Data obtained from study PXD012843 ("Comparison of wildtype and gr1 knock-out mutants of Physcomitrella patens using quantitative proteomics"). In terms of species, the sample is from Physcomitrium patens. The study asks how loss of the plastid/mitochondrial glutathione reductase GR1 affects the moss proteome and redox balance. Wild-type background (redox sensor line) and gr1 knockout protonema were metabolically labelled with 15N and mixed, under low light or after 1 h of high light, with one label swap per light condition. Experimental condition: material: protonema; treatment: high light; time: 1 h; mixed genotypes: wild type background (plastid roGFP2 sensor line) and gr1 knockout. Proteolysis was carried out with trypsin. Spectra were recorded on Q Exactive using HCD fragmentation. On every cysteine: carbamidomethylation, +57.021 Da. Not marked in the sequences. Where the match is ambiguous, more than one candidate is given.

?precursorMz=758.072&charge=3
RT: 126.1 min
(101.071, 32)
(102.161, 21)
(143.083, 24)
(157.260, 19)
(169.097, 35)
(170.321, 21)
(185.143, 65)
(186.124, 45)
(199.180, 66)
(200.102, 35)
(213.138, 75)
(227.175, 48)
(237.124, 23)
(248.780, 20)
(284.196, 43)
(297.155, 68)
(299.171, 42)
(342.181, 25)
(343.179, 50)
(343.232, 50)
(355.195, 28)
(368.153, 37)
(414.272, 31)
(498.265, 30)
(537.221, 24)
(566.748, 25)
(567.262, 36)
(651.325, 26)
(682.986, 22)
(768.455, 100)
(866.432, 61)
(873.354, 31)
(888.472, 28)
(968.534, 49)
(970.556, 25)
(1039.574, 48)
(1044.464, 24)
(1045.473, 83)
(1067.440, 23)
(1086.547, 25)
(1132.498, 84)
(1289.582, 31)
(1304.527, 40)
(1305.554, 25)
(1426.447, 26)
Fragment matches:
ion	m/z
a1	101.071
b2	200.102
internal PAQ	297.155
internal QGI	299.171
y3	343.232
internal APVS	355.195
b4-17	368.153
y4	414.272
b5	498.265
y8	768.455
b9	866.432
y10	968.534
y11	1039.574
Candidate: QAQGIPEAAPAQAAEAPVSAAPVK
Reliability: probable, 90%
Next best: none found
Chemical formula: C99H162N28O33; Bond coverage: 8 of 23; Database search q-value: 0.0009; Source protein: Ribosomal protein L19 (PHYPA_020261, A9T000); Position in protein: 181-204; Protein's organism: Physcomitrium patens; Observed mass: 2271.194 Da; Stretches of unproven order: Q1-A2, Q3-I5, P6-A9, P10-A13, E15-A16, P17-A20, P22-K24